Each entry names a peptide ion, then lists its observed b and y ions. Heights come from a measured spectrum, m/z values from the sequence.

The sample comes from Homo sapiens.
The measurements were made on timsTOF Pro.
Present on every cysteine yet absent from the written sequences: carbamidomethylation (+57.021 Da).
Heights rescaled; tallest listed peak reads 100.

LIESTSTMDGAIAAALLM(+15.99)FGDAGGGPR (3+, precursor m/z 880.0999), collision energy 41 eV
443.2361;100.0 y5
833.3900;81.6 y9
686.3217;60.9 y8
1093.5095;34.5 y11

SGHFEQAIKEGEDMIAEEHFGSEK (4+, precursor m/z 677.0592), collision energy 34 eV
420.2089;100.0 y4
696.8087;92.6 y12++
757.3264;73.1 b7
517.2329;72.0 y9++
429.1881;69.1 b4
686.2892;64.0 b6
918.4094;58.8 y16++
789.8407;58.3 y14++
714.8231;55.4 b13++
936.9253;54.3 b17++
1033.4585;54.3 y9
780.3434;52.0 b14++
962.4214;50.9 y8
282.1197;49.1 b3
704.3362;49.1 y6
567.2773;42.3 y5
592.7884;36.6 b11++
870.4105;33.2 b8
872.4040;22.9 b16++
833.3788;15.4 y7
558.2307;10.3 b5
998.5054;5.1 b9

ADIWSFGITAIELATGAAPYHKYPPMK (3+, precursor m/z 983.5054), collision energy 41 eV
1115.0905;100.0 y21++
300.1554;92.2 b3
1030.0377;74.2 y19++
890.4407;69.5 b8
991.4883;65.6 b9
979.5139;62.5 y18++
1232.1406;61.7 y23++
777.3566;53.9 b7
486.2347;50.8 b4
720.3351;50.8 b6
472.2588;48.4 y4
943.9953;30.5 y17++
573.2667;21.9 b5
1062.5255;15.6 b10